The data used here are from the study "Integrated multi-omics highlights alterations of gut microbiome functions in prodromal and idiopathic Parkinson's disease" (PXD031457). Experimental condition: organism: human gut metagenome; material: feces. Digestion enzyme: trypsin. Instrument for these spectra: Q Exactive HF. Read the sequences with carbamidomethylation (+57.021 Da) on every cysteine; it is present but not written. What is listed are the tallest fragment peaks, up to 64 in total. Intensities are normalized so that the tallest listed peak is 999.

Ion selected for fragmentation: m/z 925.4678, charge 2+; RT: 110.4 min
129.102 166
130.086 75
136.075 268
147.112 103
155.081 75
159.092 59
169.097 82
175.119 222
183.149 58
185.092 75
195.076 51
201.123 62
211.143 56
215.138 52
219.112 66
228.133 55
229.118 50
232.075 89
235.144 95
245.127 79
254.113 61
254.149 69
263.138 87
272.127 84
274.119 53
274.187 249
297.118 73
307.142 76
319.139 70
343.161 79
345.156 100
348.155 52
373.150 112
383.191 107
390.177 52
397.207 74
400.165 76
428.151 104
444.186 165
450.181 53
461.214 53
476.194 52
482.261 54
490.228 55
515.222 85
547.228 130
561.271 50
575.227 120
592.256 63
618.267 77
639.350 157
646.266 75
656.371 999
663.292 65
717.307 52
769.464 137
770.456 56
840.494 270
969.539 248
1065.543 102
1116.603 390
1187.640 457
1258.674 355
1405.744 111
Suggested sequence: AAMGNFAAFEAIPGVEVR
Confidence: near certain, 99%
Not ruled out: none found
Mods: none
Monoisotopic mass: 1848.9193 Da
Mass error: +1.0 ppm
Explained intensity: 62%
Observed mass: 1848.921 Da
Fragment assignments:
| m/z | ion |
|---|---|
| 155.081 | internal PG |
| 175.119 | y1 |
| 183.149 | internal IP-CO |
| 201.123 | internal VE-CO |
| 211.143 | internal IP |
| 219.112 | internal FA |
| 229.118 | internal VE |
| 254.149 | internal PGV |
| 274.119 | b3 |
| 274.187 | y2 |
| 319.139 | internal GNF |
| 348.155 | internal AFE |
| 383.191 | internal PGVE |
| 390.177 | internal GNFA |
| 450.181 | internal MGNF |
| 482.261 | internal PGVEV |
| 575.227 | b6-NH3 |
| 592.256 | b6 |
| 639.350 | y6-NH3 |
| 646.266 | b7-NH3 |
| 656.371 | y6 |
| 663.292 | b7 |
| 717.307 | b8-NH3 |
| 769.464 | y7 |
| 840.494 | y8 |
| 969.539 | y9 |
| 1116.603 | y10 |
| 1187.640 | y11 |
| 1258.674 | y12 |
| 1405.744 | y13 |